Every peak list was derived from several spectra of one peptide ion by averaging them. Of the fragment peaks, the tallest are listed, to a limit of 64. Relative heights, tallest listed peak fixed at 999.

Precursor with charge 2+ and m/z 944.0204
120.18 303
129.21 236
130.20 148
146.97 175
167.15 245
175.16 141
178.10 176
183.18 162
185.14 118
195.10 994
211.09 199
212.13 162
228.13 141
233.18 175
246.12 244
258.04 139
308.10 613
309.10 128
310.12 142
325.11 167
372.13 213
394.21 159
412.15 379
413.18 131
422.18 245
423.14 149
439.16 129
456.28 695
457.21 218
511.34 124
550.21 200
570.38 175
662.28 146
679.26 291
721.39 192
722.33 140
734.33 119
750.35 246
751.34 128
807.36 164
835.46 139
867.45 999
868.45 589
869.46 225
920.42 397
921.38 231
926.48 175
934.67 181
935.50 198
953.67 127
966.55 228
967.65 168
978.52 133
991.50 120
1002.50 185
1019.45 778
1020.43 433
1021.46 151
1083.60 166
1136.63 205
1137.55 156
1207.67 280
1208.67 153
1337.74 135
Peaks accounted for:
m/z 146.97: y1 +K
m/z 246.12: y2 +V
m/z 456.28: y4 +PL
m/z 1208.67: y12
m/z 1337.74: y13 +E
m/z 195.10: b2 +GH
m/z 308.10: b3 +L
m/z 422.18: b4 +N
m/z 550.21: b5 +Q
m/z 679.26: b6 +E
m/z 750.35: b7 +A
m/z 807.36: b8 +G
m/z 920.42: b9 +L
m/z 1019.45: b10 +V
m/z 228.13: y2-H2O
m/z 662.28: b6-NH3
m/z 1002.50: b10-NH3
m/z 167.15: a2
m/z 394.21: a4
m/z 991.50: a10
m/z 457.21: y4 isotope
m/z 751.34: b7 isotope
m/z 921.38: b9 isotope
m/z 1020.43: b10 isotope
Top candidate: GHLNQEAGLVPSLN[+0.9840]PLVK
Confidence: strong
Formula: C84H139N23O26
Calculated mass: 1886.0262 Da
Backbone bonds with an ion: 12 of 17

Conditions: In terms of species, the sample is from Zea mays. The method of fragmentation was HCD. The fragment scans are low resolution (about ±0.5 m/z).